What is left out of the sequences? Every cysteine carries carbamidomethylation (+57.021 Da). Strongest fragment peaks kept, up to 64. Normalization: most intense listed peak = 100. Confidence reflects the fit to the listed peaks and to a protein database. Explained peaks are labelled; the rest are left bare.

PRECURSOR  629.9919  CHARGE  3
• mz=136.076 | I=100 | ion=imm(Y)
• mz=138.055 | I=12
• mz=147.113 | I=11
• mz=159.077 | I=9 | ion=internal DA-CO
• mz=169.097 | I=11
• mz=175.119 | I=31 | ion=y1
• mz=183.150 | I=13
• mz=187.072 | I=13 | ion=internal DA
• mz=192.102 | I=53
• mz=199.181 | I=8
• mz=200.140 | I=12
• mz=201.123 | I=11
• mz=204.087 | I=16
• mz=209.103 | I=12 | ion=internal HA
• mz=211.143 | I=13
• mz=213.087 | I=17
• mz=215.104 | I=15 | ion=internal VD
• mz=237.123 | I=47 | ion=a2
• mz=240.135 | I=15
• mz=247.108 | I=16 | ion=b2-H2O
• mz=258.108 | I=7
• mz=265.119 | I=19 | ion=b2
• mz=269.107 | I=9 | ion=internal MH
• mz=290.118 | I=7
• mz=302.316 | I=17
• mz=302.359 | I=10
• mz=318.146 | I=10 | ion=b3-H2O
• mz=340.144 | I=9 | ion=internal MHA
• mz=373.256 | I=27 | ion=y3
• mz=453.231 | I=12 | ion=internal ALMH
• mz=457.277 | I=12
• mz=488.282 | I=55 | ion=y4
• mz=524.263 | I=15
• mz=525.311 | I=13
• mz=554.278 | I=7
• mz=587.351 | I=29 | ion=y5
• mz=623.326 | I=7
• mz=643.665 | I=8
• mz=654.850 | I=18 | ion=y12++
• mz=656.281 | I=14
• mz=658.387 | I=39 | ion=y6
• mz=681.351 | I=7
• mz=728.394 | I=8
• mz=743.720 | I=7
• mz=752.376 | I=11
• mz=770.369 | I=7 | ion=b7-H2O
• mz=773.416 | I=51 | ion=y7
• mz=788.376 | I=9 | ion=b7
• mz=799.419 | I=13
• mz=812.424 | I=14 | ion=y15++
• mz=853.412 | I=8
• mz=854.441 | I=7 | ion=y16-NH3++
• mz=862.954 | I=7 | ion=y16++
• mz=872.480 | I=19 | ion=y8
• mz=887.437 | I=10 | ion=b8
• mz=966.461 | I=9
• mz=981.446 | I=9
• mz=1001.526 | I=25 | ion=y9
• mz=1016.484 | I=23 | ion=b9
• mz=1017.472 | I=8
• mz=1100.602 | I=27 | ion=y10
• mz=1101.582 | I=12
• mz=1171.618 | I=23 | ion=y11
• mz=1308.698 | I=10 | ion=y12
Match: YTALMHAVEVDAVDVVR
P(correct): 0.99
Runners-up: none
Molecular formula: C83H134N22O26S | Error: -1.1 ppm | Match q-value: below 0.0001 | Species: Giardia duodenalis | Residues whose order the peaks leave open: A3-M5

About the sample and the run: Organism(s): Giardia duodenalis assemblage B. Recorded for this sample: strain: WBC6; material: trophozoites; genotype: wild type (untransfected); medium: modified TYI-S-33. The digest was prepared with trypsin. Note that the data were acquired on Q Exactive HF with HCD fragmentation.